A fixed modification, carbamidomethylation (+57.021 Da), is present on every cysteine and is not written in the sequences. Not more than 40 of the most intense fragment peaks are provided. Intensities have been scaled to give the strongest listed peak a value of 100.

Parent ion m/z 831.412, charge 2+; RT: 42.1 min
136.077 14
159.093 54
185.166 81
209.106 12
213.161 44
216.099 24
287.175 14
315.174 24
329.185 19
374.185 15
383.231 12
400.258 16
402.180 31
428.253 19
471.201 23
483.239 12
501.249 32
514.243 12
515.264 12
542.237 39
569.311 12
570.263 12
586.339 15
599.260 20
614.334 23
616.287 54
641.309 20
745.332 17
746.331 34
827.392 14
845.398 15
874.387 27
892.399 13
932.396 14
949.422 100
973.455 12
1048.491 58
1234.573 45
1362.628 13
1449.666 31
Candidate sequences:
1. VLSGAWVGFEHAGFQG: very high, 99%
Modifications: none; Calculated monoisotopic mass: 1660.7998 Da; Matched intensity: 71%; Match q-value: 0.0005; Protein match: Beta-crystallin A4 (CRYBA4, P53673); Protein's organism: Homo sapiens; Observed mass: 1660.809 Da; Cleavage: one end was not made by the enzyme
Assigned peaks:
136.077 14 unknown
159.093 54 imm. W
185.166 81 a_2
209.106 12 int(HA)
213.161 44 b_2
216.099 24 int(SGA)
287.175 14 unknown
315.174 24 unknown
329.185 19 int(LSGA)
374.185 15 unknown
383.231 12 unknown
400.258 16 a_5
402.180 31 int(SGAW)
428.253 19 b_5
471.201 23 int(GFEH)
483.239 12 unknown
501.249 32 unknown
514.243 12 unknown
515.264 12 unknown
542.237 39 unknown
569.311 12 unknown
570.263 12 unknown
586.339 15 a_6
599.260 20 y_6-NH3
614.334 23 b_6
616.287 54 y_6
641.309 20 unknown
745.332 17 y_7
746.331 34 unknown
827.392 14 unknown
845.398 15 unknown
874.387 27 y_8-H2O
892.399 13 y_8
932.396 14 y_9-NH3
949.422 100 y_9
973.455 12 unknown
1048.491 58 y_10
1234.573 45 y_11
1362.628 13 y_13
1449.666 31 y_14

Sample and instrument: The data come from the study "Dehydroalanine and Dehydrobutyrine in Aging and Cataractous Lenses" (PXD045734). The sample material stems from Homo sapiens. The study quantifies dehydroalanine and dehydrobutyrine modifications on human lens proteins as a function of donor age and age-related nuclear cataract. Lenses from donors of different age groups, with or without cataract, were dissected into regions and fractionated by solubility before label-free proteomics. enzyme=trypsin. Measured on Q Exactive (HCD).